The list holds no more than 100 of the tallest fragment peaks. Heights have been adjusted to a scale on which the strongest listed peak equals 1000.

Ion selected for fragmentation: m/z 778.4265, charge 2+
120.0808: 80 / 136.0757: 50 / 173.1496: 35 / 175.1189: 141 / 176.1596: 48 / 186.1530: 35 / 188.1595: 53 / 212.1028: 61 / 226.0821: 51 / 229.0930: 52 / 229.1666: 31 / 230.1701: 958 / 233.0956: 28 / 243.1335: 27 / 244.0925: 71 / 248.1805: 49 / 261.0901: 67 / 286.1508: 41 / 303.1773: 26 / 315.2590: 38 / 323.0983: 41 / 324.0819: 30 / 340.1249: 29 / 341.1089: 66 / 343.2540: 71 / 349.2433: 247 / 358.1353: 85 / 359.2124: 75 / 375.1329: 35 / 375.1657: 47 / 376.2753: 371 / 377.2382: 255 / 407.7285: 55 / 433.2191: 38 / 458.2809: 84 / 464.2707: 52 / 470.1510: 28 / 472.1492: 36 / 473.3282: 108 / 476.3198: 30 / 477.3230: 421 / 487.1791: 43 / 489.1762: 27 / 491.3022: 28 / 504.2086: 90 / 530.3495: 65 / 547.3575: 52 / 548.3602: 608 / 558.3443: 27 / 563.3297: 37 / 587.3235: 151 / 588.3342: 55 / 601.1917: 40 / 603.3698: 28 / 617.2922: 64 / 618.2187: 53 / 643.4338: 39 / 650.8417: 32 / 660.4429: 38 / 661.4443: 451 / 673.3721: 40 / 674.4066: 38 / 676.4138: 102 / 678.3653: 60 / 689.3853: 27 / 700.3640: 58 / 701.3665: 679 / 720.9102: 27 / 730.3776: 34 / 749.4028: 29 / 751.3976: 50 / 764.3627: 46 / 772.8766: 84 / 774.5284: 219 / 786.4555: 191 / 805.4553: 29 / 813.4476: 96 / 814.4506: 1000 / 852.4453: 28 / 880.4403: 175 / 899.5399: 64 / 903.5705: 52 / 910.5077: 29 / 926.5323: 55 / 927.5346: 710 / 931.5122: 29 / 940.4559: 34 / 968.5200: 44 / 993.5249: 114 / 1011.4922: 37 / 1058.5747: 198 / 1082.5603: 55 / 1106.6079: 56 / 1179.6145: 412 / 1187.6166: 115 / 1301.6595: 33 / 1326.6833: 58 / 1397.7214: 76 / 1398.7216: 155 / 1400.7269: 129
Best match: [TMT6plex]-FPNYELLFQR (prob. 99%)
Mods: a TMT 6/10/11-plex tag on the N-terminus
Mass error: -0.8 ppm
Intensity explained: 26%
Stretches of unproven order: none
What each peak is: {"whole tag": 230.1701, "y9": 1179.6145, "b1": 377.2382, "a1": 349.2433, "b5": 880.4403, "y1": 175.1189, "b6": 993.5249, "y5": 676.4138, "immonium F": 120.0808, "b7": 1106.6079, "b3": 588.3342, "y8": 1082.5603, "b4": 751.3976, "immonium Y": 136.0757, "y7": 968.5200, "y2-17": 286.1508, "y3-17": 433.2191, "y4": 563.3297, "y6": 805.4553, "a5": 852.4453, "y2": 303.1773}

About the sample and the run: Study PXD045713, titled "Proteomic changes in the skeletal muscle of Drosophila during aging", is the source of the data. The biological material was derived from Drosophila melanogaster. Sample conditions: run type: fraction series; strain: w1118; material: thorax (skeletal muscle), male; mixed conditions: age 1 week and 8 weeks; fraction: 12. The enzyme used for digestion was trypsin. Precursors were fragmented using HCD; instrument: Orbitrap Fusion.